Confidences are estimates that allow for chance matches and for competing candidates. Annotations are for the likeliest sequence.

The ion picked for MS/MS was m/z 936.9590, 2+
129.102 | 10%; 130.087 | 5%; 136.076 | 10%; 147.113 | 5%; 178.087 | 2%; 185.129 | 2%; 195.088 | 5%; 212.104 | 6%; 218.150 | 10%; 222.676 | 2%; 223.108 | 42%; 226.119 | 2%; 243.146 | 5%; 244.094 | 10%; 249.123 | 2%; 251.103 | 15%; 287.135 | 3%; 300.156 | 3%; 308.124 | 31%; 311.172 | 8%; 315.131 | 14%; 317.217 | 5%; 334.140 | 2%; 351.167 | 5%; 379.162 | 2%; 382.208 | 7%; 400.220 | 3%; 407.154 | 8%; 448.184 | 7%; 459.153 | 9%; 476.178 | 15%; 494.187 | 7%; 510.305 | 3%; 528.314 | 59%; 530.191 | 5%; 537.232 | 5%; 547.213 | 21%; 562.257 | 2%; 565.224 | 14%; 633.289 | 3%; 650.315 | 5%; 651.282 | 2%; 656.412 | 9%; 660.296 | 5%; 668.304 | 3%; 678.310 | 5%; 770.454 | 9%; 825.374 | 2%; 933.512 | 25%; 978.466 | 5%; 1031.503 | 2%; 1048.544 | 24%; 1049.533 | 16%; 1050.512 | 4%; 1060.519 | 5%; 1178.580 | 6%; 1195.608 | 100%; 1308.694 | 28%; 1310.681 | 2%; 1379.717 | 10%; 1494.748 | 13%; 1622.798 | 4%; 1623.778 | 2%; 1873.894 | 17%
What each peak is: 147.113 -> y1 +K | 218.150 -> y2 +A | 317.217 -> y3 +V | 528.314 -> y5 +PN | 656.412 -> y6 +K | 770.454 -> y7 +N | 933.512 -> y8 +Y | 1048.544 -> y9 +D | 1195.608 -> y10 +F | 1308.694 -> y11 +I | 1379.717 -> y12 +A | 1494.748 -> y13 +D | 1622.798 -> y15 +GA | 251.103 -> b2 +SY | 308.124 -> b3 +G | 379.162 -> b4 +A | 494.187 -> b5 +D | 565.224 -> b6 +A | 678.310 -> b7 +I | 825.374 -> b8 +F | 129.102 -> y1-H2O | 130.087 -> y1-NH3 | 1031.503 -> y9-NH3 | 1178.580 -> y10-NH3 | 476.178 -> b5-H2O | 547.213 -> b6-H2O | 660.296 -> b7-H2O | 223.108 -> a2 | 351.167 -> a4 | 537.232 -> a6 | 650.315 -> a7 | 185.129 -> int AI | 212.104 -> int PN | 243.146 -> int NK | 244.094 -> int GAD | 300.156 -> int DAI | 311.172 -> int PNV | 315.131 -> int GADA | 382.208 -> int PNVA | 407.154 -> int YGAD | 136.076 -> imm Y
Peptide call: SYGADAIFDYNKPNVAK (confident)
Mods: none
Elemental formula: C85H125N21O27
Mass error: -1.0 ppm
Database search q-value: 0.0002
Protein match: Enoyl reductase (ER) domain-containing protein (BJF96_g7639, A0A2J8E3R8)
Observed mass: 1871.903 Da
Order taken from the database: S1-Y2, P13-N14

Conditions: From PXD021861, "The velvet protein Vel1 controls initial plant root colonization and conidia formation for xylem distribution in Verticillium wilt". The sample was taken from Verticillium dahliae JR2. The sample: strain: JR2; material: mycelium; medium: potato dextrose medium; time: 72 h growth; extract: GFP-Trap affinity pull-down. Protein digestion was performed with trypsin. The data come from Q Exactive HF. Charge deconvolution was applied to those fragments whose charge was readable.